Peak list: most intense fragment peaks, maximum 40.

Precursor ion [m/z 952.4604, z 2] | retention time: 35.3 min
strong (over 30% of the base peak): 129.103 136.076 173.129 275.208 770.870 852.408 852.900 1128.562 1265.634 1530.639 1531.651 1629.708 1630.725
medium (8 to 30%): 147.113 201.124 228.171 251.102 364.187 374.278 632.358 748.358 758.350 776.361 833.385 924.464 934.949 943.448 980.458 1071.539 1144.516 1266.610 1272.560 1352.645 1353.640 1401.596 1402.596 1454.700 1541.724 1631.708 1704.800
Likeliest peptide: SLYSTSHGFYEEEVKK
Match confidence: secure
PTMs: none
Chemical formula: C86H126N20O29
Error: +3.3 ppm
Matched intensity: 84%
Backbone bonds with an ion: 12 of 15
Source protein: Ethylmalonyl-CoA decarboxylase (ECHDC1, Q9NTX5)
Residues: 30-45
Stretches of unproven order: S1-L2, S4-T5, Y10-E11
Fragment ions: y(1) (147.113), y(2) (275.208), y(3) (374.278), y(5) (632.358), y(7) (924.464), y(8) (1071.539), y(9) (1128.562), y(10) (1265.634), y(11) (1352.645), y(13)^2 (770.870), y(14)^2 (852.408), b(2) (201.124), b(3) (364.187), b(7) (776.361), b(8) (833.385), b(9) (980.458), b(11) (1272.560), b(12) (1401.596), b(13) (1530.639), b(14) (1629.708), y(1)-H2O (129.103), b(7)-H2O (758.350), a(2) (173.129), prec-H2O^2 (943.448), int(VK) (228.171), int(YS) (251.102), Imm-Y (136.076), y(11) iso1 (1353.640), b(12) iso1 (1402.596), b(13) iso1 (1531.651), b(14) iso1 (1630.725)

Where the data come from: Species sampled: Homo sapiens. Fragmentation mode: HCD.